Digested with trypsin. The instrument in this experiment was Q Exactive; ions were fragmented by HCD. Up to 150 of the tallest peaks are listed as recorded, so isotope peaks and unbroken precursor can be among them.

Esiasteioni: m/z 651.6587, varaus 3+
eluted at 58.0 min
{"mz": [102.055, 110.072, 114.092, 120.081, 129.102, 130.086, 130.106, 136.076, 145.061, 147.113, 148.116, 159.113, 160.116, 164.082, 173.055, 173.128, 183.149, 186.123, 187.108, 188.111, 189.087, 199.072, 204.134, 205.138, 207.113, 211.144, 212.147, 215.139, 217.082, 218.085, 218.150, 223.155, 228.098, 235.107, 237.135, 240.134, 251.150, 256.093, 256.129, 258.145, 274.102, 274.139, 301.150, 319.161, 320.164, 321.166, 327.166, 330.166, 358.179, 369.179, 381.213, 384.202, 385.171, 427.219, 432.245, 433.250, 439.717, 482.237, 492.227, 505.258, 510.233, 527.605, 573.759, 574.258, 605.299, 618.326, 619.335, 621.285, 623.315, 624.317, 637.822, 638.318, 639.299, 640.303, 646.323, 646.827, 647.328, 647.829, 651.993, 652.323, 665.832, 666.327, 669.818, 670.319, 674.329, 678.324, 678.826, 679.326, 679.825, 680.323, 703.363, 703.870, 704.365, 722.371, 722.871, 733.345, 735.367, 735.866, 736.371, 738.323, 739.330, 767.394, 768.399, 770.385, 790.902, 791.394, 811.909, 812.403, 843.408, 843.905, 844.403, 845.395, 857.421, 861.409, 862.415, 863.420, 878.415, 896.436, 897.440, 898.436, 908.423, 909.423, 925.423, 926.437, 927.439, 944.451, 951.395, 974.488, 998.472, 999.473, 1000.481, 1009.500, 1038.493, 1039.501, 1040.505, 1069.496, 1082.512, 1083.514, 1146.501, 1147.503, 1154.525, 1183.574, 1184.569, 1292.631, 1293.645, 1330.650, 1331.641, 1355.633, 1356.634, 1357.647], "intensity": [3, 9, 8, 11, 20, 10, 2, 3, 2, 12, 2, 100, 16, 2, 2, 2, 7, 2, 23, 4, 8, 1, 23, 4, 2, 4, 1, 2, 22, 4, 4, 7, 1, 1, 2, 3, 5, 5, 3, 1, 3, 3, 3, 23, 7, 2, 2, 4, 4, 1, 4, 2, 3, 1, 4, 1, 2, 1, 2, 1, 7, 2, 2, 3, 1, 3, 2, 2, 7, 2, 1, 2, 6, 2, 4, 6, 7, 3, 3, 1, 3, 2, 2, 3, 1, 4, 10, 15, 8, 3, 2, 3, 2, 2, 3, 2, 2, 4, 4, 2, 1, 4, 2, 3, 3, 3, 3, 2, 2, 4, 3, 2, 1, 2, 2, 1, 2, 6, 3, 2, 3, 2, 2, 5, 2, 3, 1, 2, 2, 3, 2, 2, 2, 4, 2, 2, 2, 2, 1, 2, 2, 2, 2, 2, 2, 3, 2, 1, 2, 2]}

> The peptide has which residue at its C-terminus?
It is lysine (K).

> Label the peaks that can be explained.
147.113 is y1+ +K, 218.150 is y2+ +A, 381.213 is y3+ +Y, 639.299 is y5+ +EE, 767.394 is y6+ +K, 384.202 is y6++, 896.436 is y7+ +E, 505.258 is y8++ +I, 1183.574 is y10+ +SS, 1330.650 is y11+ +F, 665.832 is y11++, 790.902 is y13++ +HI, 173.055 is b2+ +N[+0.9840]G, 274.102 is b3+ +T, 510.233 is b5+ +VH, 623.315 is b6+ +I, 770.385 is b7+ +F, 857.421 is b8+ +S, 944.451 is b9+ +S, 129.102 is y1-H2O+, 130.086 is y1-NH3+, 621.285 is y5-H2O+, 878.415 is y7-H2O+, 439.717 is y7-H2O++, 256.093 is b3-H2O+, 492.227 is b5-H2O+, 605.299 is b6-H2O+, 926.437 is b9-H2O+, 145.061 is a2+, 482.237 is a5+, 240.134 is int GTV-H2O, 258.145 is int GTV, 330.166 is int SIE, 102.055 is Imm-E, 110.072 is Imm-H, 120.081 is Imm-F, 136.076 is Imm-Y, 130.106 is y1-H2O+ isotope, 148.116 is y1+ isotope, 624.317 is b6+ isotope, 640.303 is y5+ isotope, 666.327 is y11++ isotope, 768.399 is y6+ isotope, 897.440 is y7+ isotope, 898.436 is y7+ 2nd isotope, 927.439 is b9-H2O+ isotope, 1184.569 is y10+ isotope

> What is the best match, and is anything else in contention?
N[+0.9840]GTVHIFSSIEKEEYAK, probability 99%

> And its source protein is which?
FACT complex subunit Ssrp1 (Ssrp, Q05344), residues 397 to 413.